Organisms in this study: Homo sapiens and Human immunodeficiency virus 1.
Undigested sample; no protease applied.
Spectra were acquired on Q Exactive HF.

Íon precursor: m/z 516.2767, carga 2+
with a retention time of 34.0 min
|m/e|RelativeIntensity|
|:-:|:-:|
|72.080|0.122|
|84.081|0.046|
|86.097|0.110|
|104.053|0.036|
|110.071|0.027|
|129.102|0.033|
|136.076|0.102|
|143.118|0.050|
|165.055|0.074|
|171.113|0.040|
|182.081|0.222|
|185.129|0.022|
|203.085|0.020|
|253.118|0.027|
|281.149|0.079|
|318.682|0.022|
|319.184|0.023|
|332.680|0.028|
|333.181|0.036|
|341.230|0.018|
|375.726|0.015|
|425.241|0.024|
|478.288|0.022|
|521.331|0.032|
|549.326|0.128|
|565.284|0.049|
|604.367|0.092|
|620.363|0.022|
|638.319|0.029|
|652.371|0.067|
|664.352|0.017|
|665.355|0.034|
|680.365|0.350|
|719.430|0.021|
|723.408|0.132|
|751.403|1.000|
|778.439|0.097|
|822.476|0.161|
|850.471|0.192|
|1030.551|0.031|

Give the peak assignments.
y1 +Y (182.08), y2 +V (281.15), b2 +LA (185.13), b3 +R (341.23), b4 +H (478.29), b5 +A (549.33), b6 +M (680.37), b7 +A (751.40), b8 +V (850.47), a5 (521.33), a6 (652.37), a7 (723.41), a8 (822.48), int(AV-CO) (143.12), int(AV) (171.11), int(AM) (203.09), Imm-V (72.08), Imm-L/I (86.10), Imm-M (104.05), Imm-H (110.07), Imm-Y (136.08)

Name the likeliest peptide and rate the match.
{"LARHAMAVY": "confident"}

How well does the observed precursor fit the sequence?
Theoretical m/z 516.2764; mass error +0.6 ppm.

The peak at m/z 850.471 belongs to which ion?
The ion b8 accounts for m/z 850.471: the first 8 residues (LARHAMAV), charge 1+.

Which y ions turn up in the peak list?
y1 and y2.